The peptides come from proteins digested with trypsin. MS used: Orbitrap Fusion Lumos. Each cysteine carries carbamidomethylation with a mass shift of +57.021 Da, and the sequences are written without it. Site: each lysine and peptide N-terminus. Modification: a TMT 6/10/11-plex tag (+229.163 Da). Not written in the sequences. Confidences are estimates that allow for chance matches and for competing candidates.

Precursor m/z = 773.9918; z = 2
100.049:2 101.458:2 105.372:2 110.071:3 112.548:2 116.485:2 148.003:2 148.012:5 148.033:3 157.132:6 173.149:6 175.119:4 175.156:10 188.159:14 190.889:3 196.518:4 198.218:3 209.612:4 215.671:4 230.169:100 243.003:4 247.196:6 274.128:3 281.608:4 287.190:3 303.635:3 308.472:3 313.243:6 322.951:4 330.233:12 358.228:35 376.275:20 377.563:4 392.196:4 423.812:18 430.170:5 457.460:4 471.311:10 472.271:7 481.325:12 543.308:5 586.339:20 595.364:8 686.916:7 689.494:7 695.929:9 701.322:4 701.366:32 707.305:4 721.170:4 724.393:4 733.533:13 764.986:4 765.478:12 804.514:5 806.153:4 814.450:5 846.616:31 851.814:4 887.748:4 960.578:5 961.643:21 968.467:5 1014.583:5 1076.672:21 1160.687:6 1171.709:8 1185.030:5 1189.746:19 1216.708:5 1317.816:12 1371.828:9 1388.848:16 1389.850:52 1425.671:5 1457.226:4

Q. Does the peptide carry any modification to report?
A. No, nothing to report.

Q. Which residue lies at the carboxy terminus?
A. K (lysine).

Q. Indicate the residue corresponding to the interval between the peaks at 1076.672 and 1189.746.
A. gap=113.074; residue=leucine or isoleucine (L/I); residue mass=113.084

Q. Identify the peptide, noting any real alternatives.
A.
1. QIDDLKK | very strong

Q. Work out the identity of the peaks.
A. 230.169 = whole tag, 330.233 = a1, 358.228 = b1, 376.275 = y1, 471.311 = b2, 481.325 = y4++, 586.339 = b3, 701.366 = b4, 733.533 = y2, 764.986 = prec-H2O++, 765.478 = prec-NH3++, 814.450 = b5, 846.616 = y3, 961.643 = y4, 1076.672 = y5, 1171.709 = b6, 1189.746 = y6

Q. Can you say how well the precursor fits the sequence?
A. Error -0.5 ppm vs. calculated m/z 773.9922.

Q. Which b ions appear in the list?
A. b1, b2, b3, b4, b5 and b6.

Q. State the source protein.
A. Ataxin-2 (Atxn2, O70305), residues 762 to 768.